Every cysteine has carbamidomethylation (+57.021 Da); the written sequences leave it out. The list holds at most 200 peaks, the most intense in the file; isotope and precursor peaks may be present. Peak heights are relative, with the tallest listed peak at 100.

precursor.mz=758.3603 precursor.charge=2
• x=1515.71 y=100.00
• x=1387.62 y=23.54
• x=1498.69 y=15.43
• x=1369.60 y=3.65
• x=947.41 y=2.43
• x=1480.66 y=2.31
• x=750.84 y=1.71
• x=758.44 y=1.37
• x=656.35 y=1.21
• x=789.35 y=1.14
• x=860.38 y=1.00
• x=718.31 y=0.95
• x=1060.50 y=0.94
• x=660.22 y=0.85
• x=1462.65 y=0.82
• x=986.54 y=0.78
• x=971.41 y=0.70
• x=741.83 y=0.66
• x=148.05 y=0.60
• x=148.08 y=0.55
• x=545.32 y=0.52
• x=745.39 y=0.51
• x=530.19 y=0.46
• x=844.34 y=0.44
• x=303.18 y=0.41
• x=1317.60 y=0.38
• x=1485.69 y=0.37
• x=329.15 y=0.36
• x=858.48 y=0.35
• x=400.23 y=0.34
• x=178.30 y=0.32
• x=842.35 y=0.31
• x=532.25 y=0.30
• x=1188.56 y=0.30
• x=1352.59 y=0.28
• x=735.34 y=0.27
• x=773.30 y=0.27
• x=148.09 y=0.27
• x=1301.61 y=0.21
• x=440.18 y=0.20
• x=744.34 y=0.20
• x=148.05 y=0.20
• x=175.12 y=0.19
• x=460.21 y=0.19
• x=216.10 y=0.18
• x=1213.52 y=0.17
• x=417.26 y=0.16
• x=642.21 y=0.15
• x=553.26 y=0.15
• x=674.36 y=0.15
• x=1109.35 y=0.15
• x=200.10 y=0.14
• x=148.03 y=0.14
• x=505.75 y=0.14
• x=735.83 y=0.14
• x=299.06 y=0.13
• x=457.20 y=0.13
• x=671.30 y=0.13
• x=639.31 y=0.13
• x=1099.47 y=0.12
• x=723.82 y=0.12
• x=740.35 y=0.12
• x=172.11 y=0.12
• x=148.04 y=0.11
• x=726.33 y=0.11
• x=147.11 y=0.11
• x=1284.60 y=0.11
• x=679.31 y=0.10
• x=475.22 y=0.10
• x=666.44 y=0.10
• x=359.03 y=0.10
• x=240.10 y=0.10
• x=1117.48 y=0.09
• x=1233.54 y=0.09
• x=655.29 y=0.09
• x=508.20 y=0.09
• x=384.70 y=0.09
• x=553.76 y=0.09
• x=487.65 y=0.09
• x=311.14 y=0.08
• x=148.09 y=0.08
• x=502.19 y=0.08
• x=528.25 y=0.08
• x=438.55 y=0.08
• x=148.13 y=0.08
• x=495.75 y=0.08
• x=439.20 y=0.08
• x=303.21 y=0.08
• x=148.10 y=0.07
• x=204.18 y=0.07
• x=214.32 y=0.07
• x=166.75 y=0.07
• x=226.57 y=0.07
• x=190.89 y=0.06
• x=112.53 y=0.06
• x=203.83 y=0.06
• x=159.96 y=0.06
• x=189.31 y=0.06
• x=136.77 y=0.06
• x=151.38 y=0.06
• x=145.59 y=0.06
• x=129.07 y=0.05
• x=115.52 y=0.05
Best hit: unknown

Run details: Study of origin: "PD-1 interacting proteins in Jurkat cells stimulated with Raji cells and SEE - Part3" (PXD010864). Biological source: Homo sapiens. Conditions of this sample: strain: Jurkat T cells with Raji B cells; material: cell lysate; extract: Strep-Tactin affinity purification of PD-1 complexes. Digestion was done with trypsin. The data come from Orbitrap Fusion Lumos. These are deconvoluted peaks, so an ion of higher charge, the precursor included, can appear at its 1+ m/z.